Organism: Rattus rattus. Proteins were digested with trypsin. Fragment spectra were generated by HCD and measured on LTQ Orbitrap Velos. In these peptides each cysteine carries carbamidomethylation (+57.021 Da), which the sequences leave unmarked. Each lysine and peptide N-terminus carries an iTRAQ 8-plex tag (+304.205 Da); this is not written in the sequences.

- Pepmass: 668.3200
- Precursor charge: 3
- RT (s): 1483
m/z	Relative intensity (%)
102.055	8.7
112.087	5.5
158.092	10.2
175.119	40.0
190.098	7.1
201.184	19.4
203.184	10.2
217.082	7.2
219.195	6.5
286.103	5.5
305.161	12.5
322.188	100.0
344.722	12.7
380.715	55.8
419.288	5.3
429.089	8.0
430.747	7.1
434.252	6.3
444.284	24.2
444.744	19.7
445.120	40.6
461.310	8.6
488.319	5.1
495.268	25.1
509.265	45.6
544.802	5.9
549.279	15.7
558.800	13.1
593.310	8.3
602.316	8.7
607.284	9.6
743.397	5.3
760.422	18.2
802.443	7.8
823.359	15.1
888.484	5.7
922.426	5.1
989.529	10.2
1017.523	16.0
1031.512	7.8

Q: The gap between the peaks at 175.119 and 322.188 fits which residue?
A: Observed 147.069, residue mass 147.068, matched to phenylalanine (F).

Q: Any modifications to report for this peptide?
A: Yes. Mods: oxidation on M11.

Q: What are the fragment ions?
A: 175.119: y1, 322.188: y2, 461.310: b1, 760.422: b4, 380.715: b4²⁺, 888.484: b5, 444.744: b5²⁺, 1017.523: b6, 509.265: b6²⁺, 558.800: b7²⁺, 602.316: b8²⁺, 158.092: y1-NH3, 305.161: y2-NH3, 607.284: y5-CH4SO, 823.359: y7-CH4SO, 922.426: y8-CH4SO, 743.397: b4-NH3, 593.310: b8-H2O²⁺, 989.529: a6, 217.082: int SE, 102.055: imm(E), 112.087: imm(R-NH3)

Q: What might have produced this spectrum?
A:
1) RPSDQEVSESM(ox)DFR, confident, 99%

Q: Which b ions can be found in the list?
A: b1, b4, b5, b6, b7 and b8.

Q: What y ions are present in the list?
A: y1 and y2.

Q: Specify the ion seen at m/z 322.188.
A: m/z 322.188 is labelled y2, which refers to the last 2 residues (FR), charge 1+.

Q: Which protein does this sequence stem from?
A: REL proto-oncogene, NF-kB subunit (Rel, F1M5R1, Rattus norvegicus), residues 265 to 278 (not unique: other genes encoding it, 1).